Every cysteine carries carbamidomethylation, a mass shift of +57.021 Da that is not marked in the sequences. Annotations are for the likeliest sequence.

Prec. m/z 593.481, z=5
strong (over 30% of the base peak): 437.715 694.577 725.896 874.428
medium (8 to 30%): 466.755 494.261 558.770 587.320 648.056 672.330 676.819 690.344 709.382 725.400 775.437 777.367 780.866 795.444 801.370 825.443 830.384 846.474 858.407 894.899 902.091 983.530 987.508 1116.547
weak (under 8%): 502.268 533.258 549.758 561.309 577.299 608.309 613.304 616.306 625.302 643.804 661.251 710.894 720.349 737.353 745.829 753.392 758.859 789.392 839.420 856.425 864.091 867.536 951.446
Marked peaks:
437.715	y7 2+
494.261	y8 2+
558.770	y9 2+
561.309	y4
608.309	y10 2+
672.330	y5-H2O
690.344	y5
737.353	y12 2+
745.829	b13 2+
777.367	y6
780.866	y13 2+
856.425	y7-H2O
874.428	y7
902.091	y22 3+
987.508	y8
1116.547	y9
Proposed sequence: STADEEEERKEVSEEVEIPSEKEER
Certainty: good, 90%
Could also be: none close
Mods: none; Elemental formula: C120H195N33O54; Theoretical neutral mass: 2962.3527 Da; Share of listed intensity explained: 44%; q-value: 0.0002; Precursor neutral mass: 2962.369 Da; Order not fixed by the main ion series: S1-A3, D4-V12, K22-R25

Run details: Material from Arabidopsis thaliana was analysed. Sample details: material: rosette leaf, StrepTactin affinity eluate. Protease used: trypsin. Data acquired on Q Exactive.